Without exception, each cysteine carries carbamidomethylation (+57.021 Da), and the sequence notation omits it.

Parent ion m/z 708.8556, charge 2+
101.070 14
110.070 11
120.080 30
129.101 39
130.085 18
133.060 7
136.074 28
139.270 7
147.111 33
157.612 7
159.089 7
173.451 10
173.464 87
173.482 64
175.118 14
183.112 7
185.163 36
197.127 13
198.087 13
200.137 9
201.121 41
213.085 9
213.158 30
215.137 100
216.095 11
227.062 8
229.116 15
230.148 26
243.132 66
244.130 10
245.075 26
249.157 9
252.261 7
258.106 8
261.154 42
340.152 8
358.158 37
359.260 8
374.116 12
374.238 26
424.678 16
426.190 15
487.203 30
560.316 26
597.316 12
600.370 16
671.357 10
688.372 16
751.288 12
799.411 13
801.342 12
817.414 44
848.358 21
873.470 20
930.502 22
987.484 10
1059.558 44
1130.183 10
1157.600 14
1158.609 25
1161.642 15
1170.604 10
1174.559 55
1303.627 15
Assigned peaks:
* 147.111 = y_1 +K
* 261.154 = y_2 +N
* 374.238 = y_3 +L
* 560.316 = y_4 +W
* 688.372 = y_5 +Q
* 817.414 = y_6 +E
* 930.502 = y_7 +L
* 1059.558 = y_8 +E
* 1174.559 = y_9 +D
* 1303.627 = y_10 +E
* 243.132 = b_2 +LE
* 358.158 = b_3 +D
* 487.203 = b_4 +E
* 129.101 = y_1-H2O
* 130.085 = y_1-NH3
* 244.130 = y_2-NH3
* 671.357 = y_5-NH3
* 799.411 = y_6-H2O
* 340.152 = b_3-H2O
* 215.137 = a_2
* 245.075 = internal ED
* 258.106 = internal EQ
* 374.116 = internal EDE
* 101.070 = imm. Q
* 159.089 = imm. W
Plausible peptides:
1. LEDELEQWLNK (near certain)
Modified residues: none
Elemental formula: C63H97N15O22
Explained intensity: 50%
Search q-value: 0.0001
Source protein: Methionine--tRNA ligase, cytoplasmic (ROHU_018381, A0A498NF02)
Position in protein: 468-478
Organism: Labeo rohita
Measured neutral mass: 1415.697 Da
Order not shown by the fragments: none

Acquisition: The biological source of the sample is Labeo rohita. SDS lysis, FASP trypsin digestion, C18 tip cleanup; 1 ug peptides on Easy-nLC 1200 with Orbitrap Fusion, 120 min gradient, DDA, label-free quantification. Recorded for this sample: material: intestine tissue; treatment: vehicle (PBS injection); time: 48 hours post infection. Cleaved with trypsin. MS/MS on Orbitrap Fusion, fragmentation by HCD.